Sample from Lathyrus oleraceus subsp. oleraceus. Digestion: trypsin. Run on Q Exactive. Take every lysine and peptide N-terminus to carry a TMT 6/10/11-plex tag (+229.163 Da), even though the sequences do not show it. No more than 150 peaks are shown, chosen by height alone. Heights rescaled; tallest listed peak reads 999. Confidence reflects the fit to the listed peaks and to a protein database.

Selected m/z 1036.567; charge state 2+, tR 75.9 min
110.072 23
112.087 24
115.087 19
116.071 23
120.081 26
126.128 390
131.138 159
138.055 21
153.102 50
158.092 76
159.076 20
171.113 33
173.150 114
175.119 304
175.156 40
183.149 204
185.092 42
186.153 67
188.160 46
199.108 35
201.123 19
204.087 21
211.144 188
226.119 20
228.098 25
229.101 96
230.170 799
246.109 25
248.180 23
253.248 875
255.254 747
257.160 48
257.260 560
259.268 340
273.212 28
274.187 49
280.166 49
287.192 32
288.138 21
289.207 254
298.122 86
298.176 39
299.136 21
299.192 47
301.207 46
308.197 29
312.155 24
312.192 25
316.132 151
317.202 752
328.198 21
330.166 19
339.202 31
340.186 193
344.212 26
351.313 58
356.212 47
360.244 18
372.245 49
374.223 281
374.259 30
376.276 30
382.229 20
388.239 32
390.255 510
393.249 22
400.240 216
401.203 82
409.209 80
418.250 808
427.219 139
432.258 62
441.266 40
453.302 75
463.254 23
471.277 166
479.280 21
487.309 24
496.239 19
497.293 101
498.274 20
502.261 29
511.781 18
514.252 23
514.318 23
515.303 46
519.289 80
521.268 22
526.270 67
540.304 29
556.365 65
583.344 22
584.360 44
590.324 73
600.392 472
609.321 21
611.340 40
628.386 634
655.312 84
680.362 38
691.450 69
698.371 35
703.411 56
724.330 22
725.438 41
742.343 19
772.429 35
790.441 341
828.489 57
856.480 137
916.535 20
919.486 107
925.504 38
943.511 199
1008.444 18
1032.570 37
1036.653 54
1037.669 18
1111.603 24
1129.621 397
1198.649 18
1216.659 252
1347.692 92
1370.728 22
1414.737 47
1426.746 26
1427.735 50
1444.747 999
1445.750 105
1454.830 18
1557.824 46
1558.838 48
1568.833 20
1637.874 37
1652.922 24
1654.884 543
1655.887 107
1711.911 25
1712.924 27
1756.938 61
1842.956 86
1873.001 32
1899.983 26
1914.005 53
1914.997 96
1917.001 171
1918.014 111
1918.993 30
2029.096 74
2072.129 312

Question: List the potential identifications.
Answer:
1. STPLPMSPLESLASSAVR, probability 0.99

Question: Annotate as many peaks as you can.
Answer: imm. R-NH3 at 112.087 | reporter ion at 126.128 | reporter ion at 131.138 | y1-NH3 at 158.092 | internal-AS at 159.076 | internal-AV at 171.113 | y1 at 175.119 | internal-PL-CO at 183.149 | internal-SP at 185.092 | internal-TP at 199.108 | internal-SL at 201.123 | internal-PL at 211.144 | internal-ASS-H2O at 228.098 | internal-PM at 229.101 | whole tag at 230.170 | internal-ASS at 246.109 | y2-NH3 at 257.160 | y2 at 274.187 | internal-SPL-H2O at 280.166 | a1 at 289.207 | internal-PMS-H2O at 298.122 | internal-SPL at 298.176 | internal-PLP at 308.197 | internal-LES-H2O at 312.155 | internal-TPL at 312.192 | internal-PMS at 316.132 | b1 at 317.202 | y3-NH3 at 328.198 | internal-LES at 330.166 | internal-PLE at 340.186 | a2 at 390.255 | b2-H2O at 400.240 | internal-ESLA at 401.203 | b2 at 418.250 | internal-SPLE at 427.219 | y4 at 432.258 | a3 at 487.309 | b3-H2O at 497.293 | y5-NH3 at 502.261 | b3 at 515.303 | y5 at 519.289 | internal-PLPMS at 526.270 | internal-PLESL at 540.304 | y6 at 590.324 | a4 at 600.392 | internal-PLESLA at 611.340 | b4 at 628.386 | internal-PMSPLE at 655.312 | y7 at 703.411 | b5 at 725.438 | y8-H2O at 772.429 | y8 at 790.441 | a6 at 828.489 | b6 at 856.480 | y9 at 919.486 | b7-H2O at 925.504 | b7 at 943.511 | y10 at 1032.570 | y11-H2O at 1111.603 | y11 at 1129.621 | y12-H2O at 1198.649 | y12 at 1216.659 | y13 at 1347.692 | y14-H2O at 1426.746 | y14 at 1444.747 | y14 13C at 1445.750 | y15 at 1557.824 | y15 13C at 1558.838 | y16 at 1654.884 | y16 13C at 1655.887 | prec at 2072.129

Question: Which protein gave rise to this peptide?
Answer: Pyruvate kinase (KIW84_011328, A0A9D4YNY4, Pisum sativum), residues 371 to 388.